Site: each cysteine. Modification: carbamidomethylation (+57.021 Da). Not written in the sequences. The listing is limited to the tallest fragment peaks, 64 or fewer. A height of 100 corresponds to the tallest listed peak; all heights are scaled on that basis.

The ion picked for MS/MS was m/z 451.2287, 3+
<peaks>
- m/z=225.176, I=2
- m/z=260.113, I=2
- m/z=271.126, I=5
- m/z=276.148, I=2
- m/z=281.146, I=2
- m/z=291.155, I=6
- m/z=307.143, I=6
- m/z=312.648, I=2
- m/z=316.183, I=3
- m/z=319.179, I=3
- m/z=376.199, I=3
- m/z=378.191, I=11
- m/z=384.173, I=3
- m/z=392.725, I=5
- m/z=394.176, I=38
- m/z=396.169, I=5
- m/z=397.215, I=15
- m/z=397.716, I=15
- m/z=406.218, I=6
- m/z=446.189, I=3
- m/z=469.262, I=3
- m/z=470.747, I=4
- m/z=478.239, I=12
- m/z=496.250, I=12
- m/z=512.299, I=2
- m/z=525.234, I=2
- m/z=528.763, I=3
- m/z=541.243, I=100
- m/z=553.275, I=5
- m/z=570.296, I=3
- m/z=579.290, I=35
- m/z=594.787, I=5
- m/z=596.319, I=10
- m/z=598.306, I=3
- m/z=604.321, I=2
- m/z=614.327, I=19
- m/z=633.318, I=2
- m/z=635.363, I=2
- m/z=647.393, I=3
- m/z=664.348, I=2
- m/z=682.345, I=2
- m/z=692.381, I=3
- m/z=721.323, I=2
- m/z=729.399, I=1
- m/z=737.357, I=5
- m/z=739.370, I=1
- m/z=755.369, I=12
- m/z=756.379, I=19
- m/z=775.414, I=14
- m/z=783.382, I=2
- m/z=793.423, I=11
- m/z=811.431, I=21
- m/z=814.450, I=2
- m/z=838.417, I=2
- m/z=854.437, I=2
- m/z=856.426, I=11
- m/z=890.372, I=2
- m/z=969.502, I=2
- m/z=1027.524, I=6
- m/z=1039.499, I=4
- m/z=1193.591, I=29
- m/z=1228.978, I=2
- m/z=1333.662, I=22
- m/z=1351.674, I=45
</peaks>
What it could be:
1. GTHSLTK[+86.0368]FSCK (90%)
Mods: hydroxyisobutyrylation on K7; Elemental formula: C58H94N16O19S; Precursor mass error: +3.0 ppm; Intensity explained: 67%; Protein's organism: Mus musculus; Observed mass: 1350.664 Da; Order taken from the database: G1-T2, H3-S4, C10-K11
Annotated peaks:
<peaks>
- m/z=225.176, I=2 (unknown)
- m/z=260.113, I=2 (unknown)
- m/z=271.126, I=5 (y4²⁺)
- m/z=276.148, I=2 (unknown)
- m/z=281.146, I=2 (unknown)
- m/z=291.155, I=6 (unknown)
- m/z=307.143, I=6 (y2)
- m/z=312.648, I=2 (unknown)
- m/z=316.183, I=3 (unknown)
- m/z=319.179, I=3 (unknown)
- m/z=376.199, I=3 (unknown)
- m/z=378.191, I=11 (y5²⁺)
- m/z=384.173, I=3 (unknown)
- m/z=392.725, I=5 (unknown)
- m/z=394.176, I=38 (y3)
- m/z=396.169, I=5 (unknown)
- m/z=397.215, I=15 (b7-H2O²⁺)
- m/z=397.716, I=15 (unknown)
- m/z=406.218, I=6 (b7²⁺)
- m/z=446.189, I=3 (unknown)
- m/z=469.262, I=3 (unknown)
- m/z=470.747, I=4 (b8-H2O²⁺)
- m/z=478.239, I=12 (b5-H2O)
- m/z=496.250, I=12 (b5)
- m/z=512.299, I=2 (unknown)
- m/z=525.234, I=2 (unknown)
- m/z=528.763, I=3 (unknown)
- m/z=541.243, I=100 (y4)
- m/z=553.275, I=5 (unknown)
- m/z=570.296, I=3 (unknown)
- m/z=579.290, I=35 (b6-H2O)
- m/z=594.787, I=5 (unknown)
- m/z=596.319, I=10 (unknown)
- m/z=598.306, I=3 (unknown)
- m/z=604.321, I=2 (unknown)
- m/z=614.327, I=19 (unknown)
- m/z=633.318, I=2 (unknown)
- m/z=635.363, I=2 (unknown)
- m/z=647.393, I=3 (unknown)
- m/z=664.348, I=2 (unknown)
- m/z=682.345, I=2 (unknown)
- m/z=692.381, I=3 (unknown)
- m/z=721.323, I=2 (unknown)
- m/z=729.399, I=1 (unknown)
- m/z=737.357, I=5 (y5-H2O)
- m/z=739.370, I=1 (unknown)
- m/z=755.369, I=12 (y5)
- m/z=756.379, I=19 (unknown)
- m/z=775.414, I=14 (unknown)
- m/z=783.382, I=2 (unknown)
- m/z=793.423, I=11 (b7-H2O)
- m/z=811.431, I=21 (b7)
- m/z=814.450, I=2 (unknown)
- m/z=838.417, I=2 (y6-H2O)
- m/z=854.437, I=2 (unknown)
- m/z=856.426, I=11 (y6)
- m/z=890.372, I=2 (unknown)
- m/z=969.502, I=2 (y7)
- m/z=1027.524, I=6 (b9-H2O)
- m/z=1039.499, I=4 (y8-NH3)
- m/z=1193.591, I=29 (y9)
- m/z=1228.978, I=2 (unknown)
- m/z=1333.662, I=22 (unknown)
- m/z=1351.674, I=45 (prec)
</peaks>

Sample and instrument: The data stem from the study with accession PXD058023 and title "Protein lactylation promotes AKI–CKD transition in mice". Sample species: Mus musculus. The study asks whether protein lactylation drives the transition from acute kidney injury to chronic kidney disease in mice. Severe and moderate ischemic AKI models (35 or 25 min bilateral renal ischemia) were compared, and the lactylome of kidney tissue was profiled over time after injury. Digestion enzyme: trypsin. Data were collected on timsTOF Pro. Charge deconvolution was applied to those fragments whose charge was readable.